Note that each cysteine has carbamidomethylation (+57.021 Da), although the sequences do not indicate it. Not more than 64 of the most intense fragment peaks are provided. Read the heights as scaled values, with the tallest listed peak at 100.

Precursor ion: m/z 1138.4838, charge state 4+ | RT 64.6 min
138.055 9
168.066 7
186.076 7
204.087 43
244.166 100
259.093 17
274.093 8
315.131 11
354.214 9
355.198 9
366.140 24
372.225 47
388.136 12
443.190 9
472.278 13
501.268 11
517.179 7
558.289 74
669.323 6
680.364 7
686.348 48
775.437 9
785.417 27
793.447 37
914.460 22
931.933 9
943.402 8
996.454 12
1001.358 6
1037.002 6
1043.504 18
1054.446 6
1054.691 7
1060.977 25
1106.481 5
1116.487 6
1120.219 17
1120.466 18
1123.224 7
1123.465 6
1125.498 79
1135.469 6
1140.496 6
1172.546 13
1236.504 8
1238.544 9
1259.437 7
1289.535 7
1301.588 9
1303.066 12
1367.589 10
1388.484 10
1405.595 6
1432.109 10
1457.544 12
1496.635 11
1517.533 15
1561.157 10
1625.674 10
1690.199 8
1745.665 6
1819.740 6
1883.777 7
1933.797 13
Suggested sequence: EEKPPVLPPTEEEEEEEEEPEEEEEEEEEEEVQGEQPK [99%]
Matched intensity: 70%
Backbone bonds with an ion: 23 of 37
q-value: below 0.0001
Observed mass: 4549.906 Da
Order not shown by the fragments: K3-V6, P8-E16, P20-E21, P37-K38
Ions assigned:
244.17 y2
259.09 b2
315.13 int QGE
354.21 y3-18
355.20 y3-17
372.23 y3
388.14 int EEE
443.19 int QGEQ
501.27 y4
517.18 int EEEE
558.29 y5
669.32 y6-17
680.36 b6
686.35 y6
775.44 b7-18
785.42 y7
793.45 b7
914.46 y8
931.93 b16(2+)
996.45 b17(2+)
1043.50 y9
1060.98 b18(2+)
1116.49 b19-18(2+)
1125.50 b19(2+)
1172.55 y10
1238.54 b21(2+)
1301.59 y11
1303.07 b22(2+)
1367.59 b23(2+)
1432.11 b24(2+)
1496.64 b25(2+)
1561.16 b26(2+)
1625.67 b27(2+)
1690.20 b28(2+)

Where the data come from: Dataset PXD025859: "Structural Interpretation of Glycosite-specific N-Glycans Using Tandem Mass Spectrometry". The digest was prepared with trypsin. Precursors were fragmented using HCD; instrument: Orbitrap Fusion Lumos.